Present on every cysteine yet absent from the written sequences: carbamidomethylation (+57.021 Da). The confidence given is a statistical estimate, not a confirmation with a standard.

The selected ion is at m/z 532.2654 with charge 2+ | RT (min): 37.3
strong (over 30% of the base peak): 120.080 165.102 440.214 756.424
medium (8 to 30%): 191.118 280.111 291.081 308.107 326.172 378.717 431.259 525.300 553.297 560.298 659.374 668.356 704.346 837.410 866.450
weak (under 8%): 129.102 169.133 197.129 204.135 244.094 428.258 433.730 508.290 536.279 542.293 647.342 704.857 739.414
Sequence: FCPVENIGK
Reliability: 99%
Mods: only the fixed ones
Mass error: -0.5 ppm
Cleavages seen: 5 of 8
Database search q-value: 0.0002
Protein: Mitochondrial-processing peptidase subunit alpha (Pmpca, P20069)
Organism: Rattus norvegicus
Precursor neutral mass: 1062.516 Da
Order taken from the database: F1-C2, N6-I7, G8-K9
Peak assignments: 756.424 y7+; 120.080 imm. F; 440.214 int(PVEN); 560.298 y5+; 553.297 int(PVENI); 308.107 b2+; 659.374 y6+; 378.717 y7++; 280.111 a2+; 326.172 int(PVE); 431.259 y4+; 169.133 int(PV-CO); 204.135 y2+; 197.129 int(PV); 542.293 y5-H2O+; 129.102 y1-H2O+; 244.094 int(EN)

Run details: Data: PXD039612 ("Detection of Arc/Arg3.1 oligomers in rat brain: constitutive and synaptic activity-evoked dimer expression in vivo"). The sample under study is from Rattus norvegicus. The protease used was trypsin. Acquisition details: instrument Orbitrap Exploris 480, fragmentation HCD.